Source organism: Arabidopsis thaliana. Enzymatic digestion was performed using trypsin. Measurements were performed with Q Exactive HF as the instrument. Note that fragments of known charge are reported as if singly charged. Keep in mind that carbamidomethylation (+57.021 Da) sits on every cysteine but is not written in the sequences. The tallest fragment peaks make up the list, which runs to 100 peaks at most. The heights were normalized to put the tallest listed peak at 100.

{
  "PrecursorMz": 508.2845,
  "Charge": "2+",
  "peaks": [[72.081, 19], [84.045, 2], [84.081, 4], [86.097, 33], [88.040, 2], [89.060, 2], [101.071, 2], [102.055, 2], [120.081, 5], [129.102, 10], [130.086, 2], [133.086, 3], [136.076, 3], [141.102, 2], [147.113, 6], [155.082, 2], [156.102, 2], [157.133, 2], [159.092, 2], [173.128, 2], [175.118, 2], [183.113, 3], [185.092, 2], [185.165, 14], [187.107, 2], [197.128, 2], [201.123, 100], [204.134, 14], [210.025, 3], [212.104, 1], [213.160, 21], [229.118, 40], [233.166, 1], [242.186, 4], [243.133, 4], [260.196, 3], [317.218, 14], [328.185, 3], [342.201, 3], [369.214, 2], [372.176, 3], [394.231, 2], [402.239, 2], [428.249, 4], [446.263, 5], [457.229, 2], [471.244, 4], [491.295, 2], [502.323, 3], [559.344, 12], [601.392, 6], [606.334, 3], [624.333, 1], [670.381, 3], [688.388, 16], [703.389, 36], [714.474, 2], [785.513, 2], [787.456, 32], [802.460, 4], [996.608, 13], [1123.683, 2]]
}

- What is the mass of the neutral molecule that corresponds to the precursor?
  1014.554 Da, where the mass equals 2 times (m/z − 1.00728).

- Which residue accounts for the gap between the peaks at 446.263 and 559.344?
  Gap 113.081: leucine or isoleucine (L/I), residue mass 113.084.

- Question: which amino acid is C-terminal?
  It is lysine (K).

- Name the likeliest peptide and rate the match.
  DLDLLEGLK, probability 90%

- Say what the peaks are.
  y1 at 147.113 | y2 at 260.196 | y3 at 317.218 | y4 at 446.263 | y5 at 559.344 | y7 at 787.456 | y7^2 at 394.231 | b2 at 229.118 | b4 at 457.229 | y1-H2O at 129.102 | y1-NH3 at 130.086 | y2-H2O at 242.186 | y4-H2O at 428.249 | a1 at 88.040 | a2 at 201.123 | LE internal at 243.133 | LDL internal at 342.201 | DLLE internal at 471.244 | imm. E-H2O at 84.045 | imm. K-NH3 at 84.081 | imm. L/I at 86.097 | imm. E at 102.055